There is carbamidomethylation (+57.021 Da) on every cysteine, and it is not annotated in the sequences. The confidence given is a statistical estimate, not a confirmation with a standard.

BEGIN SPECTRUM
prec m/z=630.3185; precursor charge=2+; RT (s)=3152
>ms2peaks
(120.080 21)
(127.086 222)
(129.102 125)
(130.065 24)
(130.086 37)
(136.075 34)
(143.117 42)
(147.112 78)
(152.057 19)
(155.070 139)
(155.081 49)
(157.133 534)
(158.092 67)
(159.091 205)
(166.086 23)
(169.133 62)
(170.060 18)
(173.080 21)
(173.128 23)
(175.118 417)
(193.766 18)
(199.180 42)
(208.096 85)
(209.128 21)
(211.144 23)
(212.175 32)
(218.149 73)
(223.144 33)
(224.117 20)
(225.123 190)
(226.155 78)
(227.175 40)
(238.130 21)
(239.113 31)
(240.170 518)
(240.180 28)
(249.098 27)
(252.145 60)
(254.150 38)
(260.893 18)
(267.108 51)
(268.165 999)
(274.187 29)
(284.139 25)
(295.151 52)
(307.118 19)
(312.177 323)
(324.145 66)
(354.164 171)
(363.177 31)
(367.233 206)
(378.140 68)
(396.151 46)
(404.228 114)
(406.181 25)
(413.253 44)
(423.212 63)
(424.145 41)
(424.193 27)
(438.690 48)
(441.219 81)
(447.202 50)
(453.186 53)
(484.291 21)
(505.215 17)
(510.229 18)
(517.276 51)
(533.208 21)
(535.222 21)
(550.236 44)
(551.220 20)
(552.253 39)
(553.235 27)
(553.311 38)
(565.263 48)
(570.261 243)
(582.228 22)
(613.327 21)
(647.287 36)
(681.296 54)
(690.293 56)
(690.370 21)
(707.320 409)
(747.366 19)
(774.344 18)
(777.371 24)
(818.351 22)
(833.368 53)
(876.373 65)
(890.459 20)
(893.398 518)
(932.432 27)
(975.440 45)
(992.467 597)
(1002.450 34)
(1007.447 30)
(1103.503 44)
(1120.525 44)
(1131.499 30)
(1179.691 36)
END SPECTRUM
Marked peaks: 158.092 y1-NH3; 159.091 immonium W; 175.118 y1; 239.113 int(HE-CO); 240.170 a2; 249.098 int(HE-H2O); 267.108 int(HE); 268.165 b2; 295.151 y2-NH3; 312.177 y2; 324.145 int(WH); 354.164 y5++; 367.233 b3; 378.140 int(HEE-H2O); 396.151 int(HEE); 423.212 y3-H2O; 424.193 y3-NH3; 438.690 y6-NH3++; 441.219 y3; 447.202 y6++; 453.186 int(WHE); 533.208 int(HEEH); 552.253 y4-H2O; 553.235 y4-NH3; 553.311 b4; 570.261 y4; 582.228 int(WHEE); 690.293 y5-NH3; 690.370 b5; 707.320 y5; 876.373 y6-NH3; 893.398 y6; 975.440 y7-NH3; 992.467 y7; 1103.503 y8-NH3; 1120.525 y8
Match: [Delta:H(2)C(2)]-IQVWHEEHR (prob. 90%)
Modifications: an acetaldehyde adduct on the N-terminus
Error: +1.4 ppm
Backbone bonds with an ion: 8 of 8
Protein's organism: Homo sapiens
Neutral mass: 1258.622 Da
Residues the ladder does not order: none

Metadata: In terms of species, the sample is from Homo sapiens. Protein digestion was performed with trypsin. Mass spectrometer: Q Exactive HF. Fragmentation method: HCD.